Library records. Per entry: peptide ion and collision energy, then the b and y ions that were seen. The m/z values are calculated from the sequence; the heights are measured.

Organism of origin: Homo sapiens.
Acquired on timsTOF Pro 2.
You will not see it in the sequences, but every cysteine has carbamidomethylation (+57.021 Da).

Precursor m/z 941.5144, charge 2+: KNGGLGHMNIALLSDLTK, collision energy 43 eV
• 361.245 | 50.00 = y3+
• 470.272 | 100.00 = b5+
• 563.304 | 27.08 = y5+
• 795.393 | 75.00 = b8+
• 1087.636 | 58.35 = y10+

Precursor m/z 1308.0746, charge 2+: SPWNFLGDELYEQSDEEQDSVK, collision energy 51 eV
• 333.213 | 41.06 = y3+
• 745.367 | 76.81 = b6+
• 949.411 | 17.86 = y8+
• 1046.458 | 25.00 = b9+
• 1159.542 | 100.00 = b10+
• 1164.501 | 64.31 = y10+
• 1666.738 | 50.00 = b14+

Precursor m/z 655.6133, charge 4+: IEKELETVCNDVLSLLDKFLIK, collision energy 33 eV
• 500.271 | 39.62 = b4+
• 595.381 | 96.24 = y10++
• 763.471 | 47.17 = y6+
• 843.446 | 100.00 = b7+
• 889.000 | 50.93 = y15++
• 1076.671 | 18.87 = y9+

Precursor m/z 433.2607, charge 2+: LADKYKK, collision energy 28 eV
• 275.208 | 31.10 = y2+
• 300.155 | 94.43 = b3+
• 438.271 | 72.22 = y3+
• 566.366 | 27.78 = y4+
• 681.393 | 22.22 = y5+
• 752.430 | 100.00 = y6+

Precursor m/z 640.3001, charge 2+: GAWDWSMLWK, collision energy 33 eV
• 315.145 | 15.10 = b3+
• 333.192 | 100.00 = y2+
• 446.276 | 37.11 = y3+
• 577.317 | 16.36 = y4+
• 616.251 | 20.13 = b5+
• 664.349 | 41.50 = y5+
• 703.283 | 6.29 = b6+
• 834.324 | 15.10 = b7+
• 850.428 | 32.71 = y6+
• 947.408 | 56.59 = b8+
• 965.455 | 14.47 = y7+
• 1151.534 | 29.57 = y8+

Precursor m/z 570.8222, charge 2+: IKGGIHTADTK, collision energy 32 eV
• 248.160 | 45.75 = y2+
• 356.229 | 37.28 = b4+
• 434.225 | 62.70 = y4+
• 535.272 | 100.00 = y5+
• 606.372 | 96.63 = b6+
• 672.331 | 93.21 = y6+
• 707.420 | 94.92 = b7+
• 778.457 | 16.94 = b8+
• 785.415 | 22.03 = y7+
• 842.437 | 81.35 = y8+
• 893.484 | 96.63 = b9+
• 899.458 | 83.06 = y9+
• 1027.553 | 89.84 = y10+

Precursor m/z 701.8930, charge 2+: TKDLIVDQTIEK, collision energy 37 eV
• 230.150 | 15.59 = b2+
• 276.155 | 20.13 = y2+
• 345.177 | 100.00 = b3+
• 389.239 | 12.99 = y3+
• 458.261 | 30.52 = b4+
• 490.287 | 44.80 = y4+
• 571.345 | 6.49 = b5+
• 618.346 | 33.11 = y5+
• 670.413 | 31.18 = b6+
• 733.373 | 61.67 = y6+
• 785.440 | 24.02 = b7+
• 832.441 | 65.58 = y7+
• 945.525 | 87.01 = y8+
• 1014.547 | 19.48 = b9+
• 1058.609 | 29.86 = y9+
• 1127.631 | 16.24 = b10+
• 1173.636 | 52.59 = y10+
• 1256.673 | 21.42 = b11+

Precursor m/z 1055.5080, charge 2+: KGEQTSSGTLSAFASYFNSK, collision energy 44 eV
• 495.256 | 74.46 = y4+
• 544.273 | 48.93 = b5+
• 658.320 | 95.75 = y5+
• 718.337 | 100.00 = b7+
• 745.352 | 21.28 = y6+
• 876.406 | 21.28 = b9+
• 963.457 | 21.28 = y8+
• 989.490 | 21.28 = b10+
• 1121.526 | 27.66 = y10+
• 1479.711 | 72.36 = y14+
• 1566.743 | 46.80 = y15+

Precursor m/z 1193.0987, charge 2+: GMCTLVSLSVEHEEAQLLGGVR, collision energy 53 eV
• 388.230 | 32.81 = y4+
• 563.232 | 40.62 = b5+
• 614.398 | 100.00 = y6+
• 662.300 | 75.00 = b6+
• 942.537 | 65.62 = y9+
• 1071.579 | 31.25 = y10+
• 1208.638 | 15.62 = y11+
• 1337.681 | 18.75 = y12+
• 1436.749 | 73.44 = y13+
• 1443.661 | 15.62 = b13+
• 1523.781 | 37.50 = y14+
• 1636.865 | 84.38 = y15+

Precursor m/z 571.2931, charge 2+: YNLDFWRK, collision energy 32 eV
• 489.293 | 11.11 = y3+
• 636.362 | 100.00 = y4+
• 751.389 | 52.25 = y5+
• 864.473 | 51.12 = y6+
• 978.516 | 13.33 = y7+
• 995.473 | 30.00 = b7+

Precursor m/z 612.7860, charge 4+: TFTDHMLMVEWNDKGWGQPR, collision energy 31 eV
• 272.172 | 44.75 = y2+
• 400.230 | 39.99 = y3+
• 414.727 | 27.61 = y7++
• 457.252 | 23.80 = y4+
• 529.262 | 46.66 = y9++
• 602.257 | 11.43 = b5+
• 603.270 | 46.66 = b10++
• 622.302 | 43.80 = y10++
• 643.331 | 73.34 = y5+
• 686.823 | 70.46 = y11++
• 700.353 | 28.56 = y6+
• 733.297 | 84.77 = b6+
• 736.357 | 36.18 = y12++
• 801.878 | 28.56 = y13++
• 828.448 | 11.43 = y7+
• 846.381 | 24.76 = b7+
• 858.420 | 45.70 = y14++
• 943.474 | 100.00 = y8+
• 977.422 | 9.52 = b8+
• 1057.517 | 47.61 = y9+
• 1205.533 | 32.37 = b10+
• 1243.597 | 10.47 = y10+
• 1372.639 | 12.38 = y11+

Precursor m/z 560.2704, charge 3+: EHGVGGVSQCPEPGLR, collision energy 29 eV
• 318.659 | 12.98 = b7++
• 324.130 | 14.60 = b3+
• 423.199 | 28.10 = b4+
• 442.277 | 34.59 = y4+
• 506.219 | 20.00 = b10++
• 537.242 | 12.98 = b6+
• 571.320 | 43.24 = y5+
• 636.310 | 14.05 = b7+
• 668.373 | 100.00 = y6+
• 723.342 | 5.40 = b8+
• 828.403 | 23.24 = y7+
• 851.401 | 5.40 = b9+
• 956.462 | 10.81 = y8+
• 1011.431 | 7.57 = b10+
• 1043.494 | 24.87 = y9+

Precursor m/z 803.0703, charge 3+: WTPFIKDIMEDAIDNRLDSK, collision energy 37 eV
• 366.704 | 54.44 = y6++
• 516.278 | 74.27 = y9++
• 645.340 | 43.55 = b5+
• 817.888 | 79.20 = y14++
• 847.427 | 34.64 = y7+
• 938.478 | 44.56 = y16++
• 960.511 | 55.47 = y8+
• 1012.012 | 65.33 = y17++
• 1031.548 | 32.67 = y9+
• 1060.538 | 100.00 = y18++
• 1111.062 | 21.78 = y19++
• 1146.575 | 20.79 = y10+
• 1275.618 | 9.90 = y11+
• 1406.658 | 9.90 = y12+